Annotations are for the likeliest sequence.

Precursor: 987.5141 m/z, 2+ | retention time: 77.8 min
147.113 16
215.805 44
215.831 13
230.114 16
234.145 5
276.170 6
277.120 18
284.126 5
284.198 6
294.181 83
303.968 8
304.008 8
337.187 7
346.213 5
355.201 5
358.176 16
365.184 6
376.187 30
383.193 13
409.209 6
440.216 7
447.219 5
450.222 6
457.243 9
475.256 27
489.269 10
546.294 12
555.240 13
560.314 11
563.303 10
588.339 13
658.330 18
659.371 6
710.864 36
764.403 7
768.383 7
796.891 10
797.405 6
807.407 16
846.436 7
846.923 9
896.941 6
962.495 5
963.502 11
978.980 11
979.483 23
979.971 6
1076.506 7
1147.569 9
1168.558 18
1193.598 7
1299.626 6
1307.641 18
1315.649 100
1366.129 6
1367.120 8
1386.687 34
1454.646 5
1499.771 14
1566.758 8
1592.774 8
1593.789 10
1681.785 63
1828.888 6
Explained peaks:
147.113 y1
234.145 y2
450.222 y4
563.303 y5
1147.569 y11
1315.649 y13
658.330 y13 2+
1386.687 y14
1499.771 y15
277.120 b2
376.187 b3
475.256 b4
588.339 b5
659.371 b6
358.176 b3-H2O
457.243 b4-H2O
284.198 int. VIA
346.213 int. FVV
Suggested sequence: EFVVIAPAANNDAVLSESK (prob. 0.99)
PTMs: none
Chemical formula: C87H140N22O30
Theoretical neutral mass: 1973.0106 Da
Precursor error: +1.6 ppm
Cleavages seen: 10 of 18
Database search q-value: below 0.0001
From protein: Rab3 GTPase-activating protein catalytic subunit (RAB3GAP1, A0A3Q1MFP2)
Residues: 126-144
Species: Bos taurus
Order not shown by the fragments: E1-F2, P7-A8, A9-V14, S16-E17

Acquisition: The sample material stems from Bos taurus. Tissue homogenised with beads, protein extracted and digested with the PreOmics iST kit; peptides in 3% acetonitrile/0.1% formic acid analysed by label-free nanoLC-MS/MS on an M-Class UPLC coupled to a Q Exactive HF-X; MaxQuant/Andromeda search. Conditions of this sample: material: hypothalamic arcuate nucleus. The protease here was trypsin. Fragmentation method: HCD.